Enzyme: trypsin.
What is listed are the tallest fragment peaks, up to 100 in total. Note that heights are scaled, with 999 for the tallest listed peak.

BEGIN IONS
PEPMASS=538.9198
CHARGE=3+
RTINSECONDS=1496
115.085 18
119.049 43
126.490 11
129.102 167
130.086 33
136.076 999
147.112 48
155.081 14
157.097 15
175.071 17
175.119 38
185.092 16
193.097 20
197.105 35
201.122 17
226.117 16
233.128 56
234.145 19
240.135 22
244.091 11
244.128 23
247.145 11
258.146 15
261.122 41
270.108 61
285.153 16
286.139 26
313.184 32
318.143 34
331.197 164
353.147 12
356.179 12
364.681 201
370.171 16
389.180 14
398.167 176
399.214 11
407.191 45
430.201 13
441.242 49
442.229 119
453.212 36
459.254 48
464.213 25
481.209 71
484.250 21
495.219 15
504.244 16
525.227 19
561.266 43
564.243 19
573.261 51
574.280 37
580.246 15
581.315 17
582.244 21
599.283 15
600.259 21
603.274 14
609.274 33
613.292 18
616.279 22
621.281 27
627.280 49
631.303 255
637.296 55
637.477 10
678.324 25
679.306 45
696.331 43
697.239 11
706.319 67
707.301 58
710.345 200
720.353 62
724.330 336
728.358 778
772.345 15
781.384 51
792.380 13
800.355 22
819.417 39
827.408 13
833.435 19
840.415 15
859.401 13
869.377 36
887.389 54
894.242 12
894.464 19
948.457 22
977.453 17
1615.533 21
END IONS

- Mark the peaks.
  147.112,y1
234.145,y2
331.197,y3
459.254,y4
574.280,y5
631.303,y6
728.358,y7
364.681,y7++
244.128,b2
407.191,b3
504.244,b4
724.330,b6
887.389,b7
129.102,y1-H2O
130.086,y1-NH3
313.184,y3-H2O
157.097,y3-H2O++
441.242,y4-H2O
442.229,y4-NH3
613.292,y6-H2O
710.345,y7-H2O
226.117,b2-H2O
389.180,b3-H2O
706.319,b6-H2O
707.301,b6-NH3
869.377,b7-H2O
696.331,a6
859.401,a7
155.081,internal-PG
185.092,internal-PS
233.128,internal-YP-CO
244.091,internal-DQ
261.122,internal-YP
270.108,internal-PGD
318.143,internal-PYG
398.167,internal-PGDQ
481.209,internal-YPYG
495.219,internal-PGDQP
136.076,immonium Y

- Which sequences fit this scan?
  - DKYPYGYPGDQPSK: 98%
Further peaks fit a co-eluting peptide: KFTDEVLAPEAHEK, charge 3, m/z 538.61; its peaks: y4 484.250, b5 621.281, b6 720.353, y7 781.384, b7 833.435, y8 894.464